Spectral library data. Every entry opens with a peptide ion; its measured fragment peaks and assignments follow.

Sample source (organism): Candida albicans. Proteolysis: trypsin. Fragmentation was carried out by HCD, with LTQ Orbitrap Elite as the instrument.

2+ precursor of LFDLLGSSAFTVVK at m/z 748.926
101.072 5
110.072 8
120.082 97 F immonium
129.103 12 y1-H2O
130.087 8 y1-NH3
132.082 5
136.077 18
141.103 4
147.114 16 y1
159.093 5
171.114 4 int LG
173.130 4 int TV-CO
175.120 6
179.050 6
187.146 7
199.182 11 int LL-CO
201.125 14 int TV
212.104 4
215.140 4
219.114 5 int AF
227.177 12 int LL
229.119 11 int DL
230.115 16
233.166 51 a2
242.151 4
246.183 9 y2
261.161 30 b2
263.104 11 int FD
283.142 4
285.119 3
329.151 5
330.185 5
342.205 11 int DLL
343.140 4
345.252 6 y3
356.150 8
361.154 6
376.189 100 b3
430.210 5
432.190 4
444.252 6
446.301 11 y4
461.279 12 a4
485.236 4
489.276 16 b4
515.227 5
533.236 6
551.245 4
593.374 7 y5
632.308 9
647.350 5
664.415 4
751.446 6 y7
836.475 8
838.473 8 y8
877.478 4 y9-H2O
895.494 49 y9
946.459 5
1008.578 24 y10
1031.516 6
1059.544 7
1121.666 5 y11
1172.619 4
1236.694 11 y12
Match confidence: 99%

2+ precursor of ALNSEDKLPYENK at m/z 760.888
102.056 8 E immonium
110.072 13
120.082 7
129.103 75 y1-H2O
130.087 15 y1-NH3
136.077 12 Y immonium
147.077 6
147.114 35 y1
157.135 66 a2
174.088 6 int NS-CO
175.120 9
185.130 38 b2
199.181 8
202.084 11 int NS
217.083 6 int SE
226.120 18
227.177 8
228.136 7 int LN
233.130 8 int PY-CO
234.148 8
244.093 7 int EN
244.131 19 y2-NH3
261.125 11 int PY
261.157 44 y2
294.183 9
299.173 12 b3
317.221 6
355.165 6
372.190 11 y3-H2O
373.173 9 y3-NH3
390.166 6 int PYE
390.210 8
407.234 6
408.228 16
446.155 10 int NSED
470.269 7
502.231 6
505.194 6
519.258 6
537.271 16
553.266 7 y4
611.807 8 y10++
617.332 8
630.278 6 b6
633.289 13 y5-NH3
650.318 69 y5
660.319 8 y11-NH3++
668.826 18 y11++
687.334 12
743.389 5
744.378 6
745.390 6 y6-H2O
746.395 8
752.379 7 parent-NH3++
763.439 100
764.403 7
853.443 10 b8-H2O
871.456 22 b8
891.499 8 y7
1006.529 12 y8
1076.529 6
1135.579 7 y9
1222.611 12 y10
1336.650 11 y11
Match confidence: 99%